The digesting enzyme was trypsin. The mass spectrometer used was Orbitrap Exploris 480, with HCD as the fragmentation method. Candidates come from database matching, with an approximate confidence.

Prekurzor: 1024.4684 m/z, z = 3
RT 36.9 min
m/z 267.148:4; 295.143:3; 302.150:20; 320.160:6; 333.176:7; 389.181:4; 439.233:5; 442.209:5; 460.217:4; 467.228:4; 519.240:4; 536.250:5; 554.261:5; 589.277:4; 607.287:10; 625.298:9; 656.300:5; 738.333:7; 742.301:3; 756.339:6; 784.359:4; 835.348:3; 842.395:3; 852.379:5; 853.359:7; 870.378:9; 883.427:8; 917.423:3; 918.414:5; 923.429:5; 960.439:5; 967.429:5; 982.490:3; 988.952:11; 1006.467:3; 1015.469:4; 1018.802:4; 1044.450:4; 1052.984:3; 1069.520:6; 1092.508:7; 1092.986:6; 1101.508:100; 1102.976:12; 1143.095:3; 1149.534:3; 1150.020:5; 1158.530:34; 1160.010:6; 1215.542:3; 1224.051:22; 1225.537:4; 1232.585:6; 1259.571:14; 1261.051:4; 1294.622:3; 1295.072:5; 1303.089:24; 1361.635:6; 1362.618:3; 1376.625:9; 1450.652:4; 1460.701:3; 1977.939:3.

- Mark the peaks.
  y(3) +GEK: 333.176
y(5) +AD: 519.240
y(6) +H: 656.300
y(7) +Q: 784.359
y(8) +V: 883.427
y(8)^2+: 442.209
y(9) +V: 982.490
y(10) +S: 1069.520
y(11) +Y: 1232.585
y(12) +E: 1361.635
y(13) +V: 1460.701
y(17)^2+: 960.439
y(18)^2+ +G: 988.952
y(19)^2+ +Q: 1052.984
y(20)^2+ +P: 1101.508
y(21)^2+ +N: 1158.530
y(22)^2+ +M: 1224.051
y(23)^2+ +A: 1259.571
y(24)^2+ +S: 1303.089
y(25)^2+ +F: 1376.625
b(3) +ATF: 320.160
b(4) +F: 467.228
b(5) +S: 554.261
b(6) +A: 625.298
b(7) +M: 756.339
b(8) +N: 870.378
b(9) +P: 967.429
y(11)-17: 1215.542
y(19)-17^2+: 1044.450
y(20)-18^2+: 1092.508
y(20)-17^2+: 1092.986
y(21)-18^2+: 1149.534
y(21)-17^2+: 1150.020
b(3)-18: 302.150
b(5)-18: 536.250
b(6)-18: 607.287
b(7)-18: 738.333
b(8)-18: 852.379
b(8)-17: 853.359
a(4): 439.233
precursor-17^3+: 1018.802
int(FF-28): 267.148
int(FF): 295.143

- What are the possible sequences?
  ATFFSAMNPQGSEQDVEYSVVQHADGEK
How sure: 0.99

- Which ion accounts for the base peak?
  At m/z 1101.508: y(20)^2+, corresponding to the last 20 residues (PQGSEQDVEYSVVQHADGEK), charge 2+.

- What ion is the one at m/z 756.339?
  m/z 756.339 represents b(7), namely the first 7 residues (ATFFSAM), charge 1+.

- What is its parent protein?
  Prospero homeobox protein 1 (Prox1, P48437), residues 39 to 66.